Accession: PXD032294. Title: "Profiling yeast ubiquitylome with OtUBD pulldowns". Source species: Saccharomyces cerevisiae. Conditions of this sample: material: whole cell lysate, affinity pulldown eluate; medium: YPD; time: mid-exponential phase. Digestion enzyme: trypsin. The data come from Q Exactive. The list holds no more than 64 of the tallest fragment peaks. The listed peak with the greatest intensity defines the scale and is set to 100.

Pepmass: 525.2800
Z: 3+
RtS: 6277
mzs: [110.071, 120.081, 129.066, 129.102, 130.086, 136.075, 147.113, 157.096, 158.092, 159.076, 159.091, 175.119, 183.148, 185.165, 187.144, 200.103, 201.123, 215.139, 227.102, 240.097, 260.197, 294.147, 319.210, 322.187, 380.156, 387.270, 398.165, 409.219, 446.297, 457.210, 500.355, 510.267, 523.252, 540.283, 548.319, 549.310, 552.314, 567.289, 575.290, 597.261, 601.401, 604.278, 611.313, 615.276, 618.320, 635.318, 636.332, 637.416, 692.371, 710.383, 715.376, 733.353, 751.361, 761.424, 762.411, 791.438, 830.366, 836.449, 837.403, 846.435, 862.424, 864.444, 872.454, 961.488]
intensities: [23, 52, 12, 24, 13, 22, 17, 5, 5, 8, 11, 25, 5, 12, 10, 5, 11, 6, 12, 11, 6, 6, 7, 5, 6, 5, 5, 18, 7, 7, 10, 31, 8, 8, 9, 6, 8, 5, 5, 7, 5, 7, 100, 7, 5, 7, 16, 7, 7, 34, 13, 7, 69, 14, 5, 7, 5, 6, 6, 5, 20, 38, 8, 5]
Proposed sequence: KGYSSIDIVTTSFR
Conf.: 0.99
Mods: none
Calculated mass: 1572.8148 Da
Backbone bonds with an ion: 9 of 13
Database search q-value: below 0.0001
Protein match: Replication factor C subunit 4 (RFC4, P40339)
Residues: 259-272
Precursor neutral mass: 1572.818 Da
Peak labels: 120.081 F immonium, 136.075 Y immonium, 158.092 y1-NH3, 175.119 y1, 201.123 int SI, 322.187 y2, 409.219 y3, 510.267 y4, 523.252 b5, 611.313 y5, 618.320 b6-H2O, 636.332 b6, 692.371 y6-H2O, 710.383 y6, 733.353 b7-H2O, 751.361 b7, 836.449 a8, 846.435 b8-H2O, 864.444 b8